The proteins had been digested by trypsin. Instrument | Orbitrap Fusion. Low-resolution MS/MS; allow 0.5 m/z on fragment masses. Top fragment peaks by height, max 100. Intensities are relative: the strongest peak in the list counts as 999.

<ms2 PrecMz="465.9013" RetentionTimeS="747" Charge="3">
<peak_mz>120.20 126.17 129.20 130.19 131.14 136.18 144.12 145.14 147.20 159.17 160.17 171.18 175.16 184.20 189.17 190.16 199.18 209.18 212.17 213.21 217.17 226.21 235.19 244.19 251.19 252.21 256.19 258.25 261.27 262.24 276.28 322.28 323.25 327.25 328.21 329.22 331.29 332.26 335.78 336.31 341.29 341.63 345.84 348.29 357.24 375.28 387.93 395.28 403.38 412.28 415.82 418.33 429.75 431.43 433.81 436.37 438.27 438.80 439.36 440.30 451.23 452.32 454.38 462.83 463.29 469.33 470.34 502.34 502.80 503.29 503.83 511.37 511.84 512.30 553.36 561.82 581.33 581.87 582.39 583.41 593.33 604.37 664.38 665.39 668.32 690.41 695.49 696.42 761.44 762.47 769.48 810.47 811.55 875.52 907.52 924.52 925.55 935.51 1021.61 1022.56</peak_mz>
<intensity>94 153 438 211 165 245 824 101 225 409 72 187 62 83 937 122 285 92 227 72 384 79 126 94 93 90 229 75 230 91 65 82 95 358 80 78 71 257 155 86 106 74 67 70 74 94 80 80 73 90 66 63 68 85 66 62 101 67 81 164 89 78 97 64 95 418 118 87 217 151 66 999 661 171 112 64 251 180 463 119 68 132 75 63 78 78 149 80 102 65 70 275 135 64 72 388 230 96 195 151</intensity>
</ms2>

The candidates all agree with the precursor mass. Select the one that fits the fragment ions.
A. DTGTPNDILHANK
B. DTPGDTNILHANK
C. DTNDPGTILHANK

A, sequence DTGTPNDILHANK. In terms of matched b and y ions, the counts are 17 for A, 10 for B and 11 for C.

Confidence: confident
Labelled peaks: 129.20 [y1-18]; 147.20 [y1]; 189.17 [a2]; 217.17 [b2]; 235.19 [y4^2]; 244.19 [y2-17]; 256.19 [b3-18]; 261.27 [y2]; 332.26 [y3]; 348.29 [y6^2]; 357.24 [b4-18]; 375.28 [b4]; 462.83 [y8^2]; 469.33 [y4]; 470.34 [y4+i]; 511.37 [y9^2]; 561.82 [y10^2]; 582.39 [y5]; 583.41 [y5+i]; 695.49 [y6]; 696.42 [y6+i]; 810.47 [y7]; 811.55 [y7+i]; 907.52 [y8-17]; 924.52 [y8]; 925.55 [y8+i]; 1021.61 [y9]; 1022.56 [y9+i]